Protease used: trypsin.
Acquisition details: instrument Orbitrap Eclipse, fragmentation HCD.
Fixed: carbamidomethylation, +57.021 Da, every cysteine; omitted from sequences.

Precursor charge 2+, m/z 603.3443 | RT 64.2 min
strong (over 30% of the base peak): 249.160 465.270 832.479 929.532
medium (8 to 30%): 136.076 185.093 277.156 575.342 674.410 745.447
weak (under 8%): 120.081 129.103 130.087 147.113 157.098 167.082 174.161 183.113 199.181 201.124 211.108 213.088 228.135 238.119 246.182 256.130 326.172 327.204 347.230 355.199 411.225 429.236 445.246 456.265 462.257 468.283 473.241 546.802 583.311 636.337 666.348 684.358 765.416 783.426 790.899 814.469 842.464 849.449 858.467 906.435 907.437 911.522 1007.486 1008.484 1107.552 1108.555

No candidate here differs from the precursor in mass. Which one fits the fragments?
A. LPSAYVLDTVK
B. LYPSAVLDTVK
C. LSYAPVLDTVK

B
In terms of matched b and y ions, the counts are 7 for A, 12 for B and 8 for C.

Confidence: very high
Peaks accounted for: 129.103 y1-H2O; 130.087 y1-NH3; 136.076 immonium Y; 147.113 y1; 157.098 int. PS-CO; 167.082 int. PS-H2O; 183.113 int. TV-H2O; 185.093 int. PS; 201.124 int. TV; 238.119 int. PSA-H2O; 246.182 y2; 249.160 a2; 256.130 int. PSA; 277.156 b2; 347.230 y3; 355.199 int. PSAV; 429.236 int. VLDT; 456.265 y9-H2O++; 462.257 y4; 465.270 y9++; 468.283 int. PSAVL; 546.802 y10++; 575.342 y5; 583.311 int. PSAVLD; 674.410 y6; 745.447 y7; 814.469 y8-H2O; 832.479 y8; 911.522 y9-H2O; 929.532 y9